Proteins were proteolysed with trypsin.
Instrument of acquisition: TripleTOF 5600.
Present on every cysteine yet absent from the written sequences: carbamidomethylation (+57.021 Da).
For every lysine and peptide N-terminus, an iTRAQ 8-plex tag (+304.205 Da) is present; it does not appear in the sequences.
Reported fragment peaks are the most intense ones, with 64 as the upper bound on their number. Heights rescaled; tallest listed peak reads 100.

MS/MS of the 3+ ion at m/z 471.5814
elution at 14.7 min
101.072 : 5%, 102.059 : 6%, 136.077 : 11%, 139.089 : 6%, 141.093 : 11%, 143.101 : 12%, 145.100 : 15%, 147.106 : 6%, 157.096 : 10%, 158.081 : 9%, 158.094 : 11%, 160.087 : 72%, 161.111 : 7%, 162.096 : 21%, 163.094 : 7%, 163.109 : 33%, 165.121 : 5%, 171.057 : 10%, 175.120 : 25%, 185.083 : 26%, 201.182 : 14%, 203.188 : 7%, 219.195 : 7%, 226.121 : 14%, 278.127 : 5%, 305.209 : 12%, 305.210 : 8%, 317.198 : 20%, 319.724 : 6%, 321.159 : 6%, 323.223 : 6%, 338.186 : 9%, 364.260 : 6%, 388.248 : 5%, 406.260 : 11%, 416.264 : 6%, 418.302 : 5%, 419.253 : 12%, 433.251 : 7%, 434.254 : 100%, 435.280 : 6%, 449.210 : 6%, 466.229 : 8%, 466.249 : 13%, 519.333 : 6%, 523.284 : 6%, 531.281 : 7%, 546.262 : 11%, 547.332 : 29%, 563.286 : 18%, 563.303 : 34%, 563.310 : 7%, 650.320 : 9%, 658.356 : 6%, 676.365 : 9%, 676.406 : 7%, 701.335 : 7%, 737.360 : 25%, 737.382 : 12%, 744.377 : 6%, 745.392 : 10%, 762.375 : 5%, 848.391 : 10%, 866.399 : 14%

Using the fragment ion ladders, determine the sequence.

The precursor at m/z 471.5814, charge 3+, has a neutral mass of 1411.722 Da.

The y ladder begins at 19.018 (water plus a proton) and is read from the C-terminus:
y1 175.120: +156.102 = R
y2 338.186: +163.066 = Y
y3 466.249: +128.063 = Q
y4 563.286: +97.037 = P
y5 650.320: +87.034 = S
y6 737.360: +87.040 = S
y7 866.399: +129.039 = E
Going from the last y ion to the whole peptide (MH+): 546.33 = maybe E + L/I, after taking off the terminal +304.21; order not shown

Reading the b ions from the N-terminus, with a proton (1.007) as the start:
b1 434.254: +433.247 = E with the terminal +304.21
b2 547.332: +113.078 = L/I

The spectrum matches EIESSPQYR, whose calculated mass is 1411.725 Da. Note that the steps do not separate L from I.

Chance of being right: 99%
Peak assignments: 434.254 b1+, 547.332 b2+, 175.120 y1+, 737.360 y6+, 563.286 y4+, 866.399 y7+, 466.249 y3+, 158.094 y1-NH3+, 546.262 y4-NH3+, 136.077 imm(Y), 406.260 a1+, 745.392 b4-H2O+, 848.391 y7-H2O+, 338.186 y2+, 650.320 y5+, 305.210 whole tag, 449.210 y3-NH3+, 321.159 y2-NH3+, 101.072 imm(Q)